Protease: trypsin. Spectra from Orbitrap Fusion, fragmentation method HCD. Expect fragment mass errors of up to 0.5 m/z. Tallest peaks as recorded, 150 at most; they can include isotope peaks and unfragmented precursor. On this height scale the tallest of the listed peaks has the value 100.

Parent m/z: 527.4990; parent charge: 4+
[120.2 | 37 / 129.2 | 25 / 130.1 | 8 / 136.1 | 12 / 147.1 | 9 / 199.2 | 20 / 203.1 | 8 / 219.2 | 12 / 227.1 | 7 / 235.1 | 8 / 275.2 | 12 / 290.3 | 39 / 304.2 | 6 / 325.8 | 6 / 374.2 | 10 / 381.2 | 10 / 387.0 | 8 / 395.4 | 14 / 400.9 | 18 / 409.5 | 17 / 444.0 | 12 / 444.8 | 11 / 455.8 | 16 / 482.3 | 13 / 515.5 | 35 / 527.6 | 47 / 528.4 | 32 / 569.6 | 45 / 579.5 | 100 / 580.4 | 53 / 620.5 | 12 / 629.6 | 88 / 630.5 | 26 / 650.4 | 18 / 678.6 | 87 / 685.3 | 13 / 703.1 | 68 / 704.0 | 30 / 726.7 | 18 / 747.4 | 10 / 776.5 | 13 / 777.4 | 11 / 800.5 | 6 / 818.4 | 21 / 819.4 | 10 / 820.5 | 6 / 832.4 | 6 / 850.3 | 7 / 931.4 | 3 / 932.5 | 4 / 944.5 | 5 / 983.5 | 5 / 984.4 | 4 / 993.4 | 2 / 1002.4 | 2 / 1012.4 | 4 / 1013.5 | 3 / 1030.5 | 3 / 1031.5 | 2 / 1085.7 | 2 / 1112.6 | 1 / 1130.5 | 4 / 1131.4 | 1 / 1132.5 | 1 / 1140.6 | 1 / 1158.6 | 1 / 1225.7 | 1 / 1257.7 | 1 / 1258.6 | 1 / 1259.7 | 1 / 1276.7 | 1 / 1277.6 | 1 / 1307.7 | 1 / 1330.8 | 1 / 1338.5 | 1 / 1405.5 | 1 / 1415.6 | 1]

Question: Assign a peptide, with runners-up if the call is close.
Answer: M[Oxidation]SSYAFFVQTCREEHKK [confident]

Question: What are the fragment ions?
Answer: 120.2 Imm-F; 129.2 y1-H2O; 136.1 Imm-Y; 147.1 y1; 235.1 b2; 275.2 y2; 304.2 b3-H2O; 387.0 y9+++; 395.4 y3-NH3; 515.5 y8++; 579.5 y9++; 620.5 y10-H2O++; 629.6 y10++; 685.3 b6-H2O; 703.1 y11++; 776.5 y12++; 832.4 b7-H2O; 850.3 b7; 931.4 b8-H2O; 1012.4 y8-H2O; 1030.5 y8; 1031.5 y8 isotope; 1158.6 y9; 1257.7 y10

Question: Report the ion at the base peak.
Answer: The ion at m/z 579.5 is y9++, corresponding to the last 9 residues (QTCREEHKK), charge 2+.

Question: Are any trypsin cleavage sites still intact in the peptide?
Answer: The missed-cleavage count is 2, with no cut after R12 and K16.

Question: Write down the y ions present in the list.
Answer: y1, y2, y8, y9, y10, y11 and y12.